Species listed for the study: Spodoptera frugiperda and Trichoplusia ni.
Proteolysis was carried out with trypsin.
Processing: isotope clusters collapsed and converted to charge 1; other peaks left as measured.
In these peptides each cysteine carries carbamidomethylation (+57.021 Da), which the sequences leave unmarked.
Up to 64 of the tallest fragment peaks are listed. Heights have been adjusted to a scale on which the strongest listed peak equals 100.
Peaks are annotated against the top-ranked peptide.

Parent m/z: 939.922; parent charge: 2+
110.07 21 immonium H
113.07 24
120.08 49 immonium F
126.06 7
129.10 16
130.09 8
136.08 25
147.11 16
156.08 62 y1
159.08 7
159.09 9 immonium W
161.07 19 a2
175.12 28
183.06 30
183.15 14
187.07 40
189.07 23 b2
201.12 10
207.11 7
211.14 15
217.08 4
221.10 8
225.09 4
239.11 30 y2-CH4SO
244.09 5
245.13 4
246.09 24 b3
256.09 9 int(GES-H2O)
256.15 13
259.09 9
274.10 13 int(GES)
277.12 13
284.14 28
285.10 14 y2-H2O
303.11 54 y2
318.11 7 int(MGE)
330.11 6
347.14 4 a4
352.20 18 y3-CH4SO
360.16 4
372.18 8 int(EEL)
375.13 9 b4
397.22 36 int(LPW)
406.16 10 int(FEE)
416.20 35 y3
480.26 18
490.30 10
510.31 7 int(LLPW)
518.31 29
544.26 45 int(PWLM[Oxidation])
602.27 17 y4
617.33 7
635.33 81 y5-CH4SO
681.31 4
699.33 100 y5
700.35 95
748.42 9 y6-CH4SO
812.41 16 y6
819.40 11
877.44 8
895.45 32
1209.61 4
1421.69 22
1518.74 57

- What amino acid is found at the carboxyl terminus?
  H (histidine).

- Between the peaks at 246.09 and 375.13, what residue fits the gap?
  A residue mass of 129.04, that of glutamate (E), matches the observed gap of 129.04.

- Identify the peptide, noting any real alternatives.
  GMGESSFEELLPWLM[Oxidation]H 0.99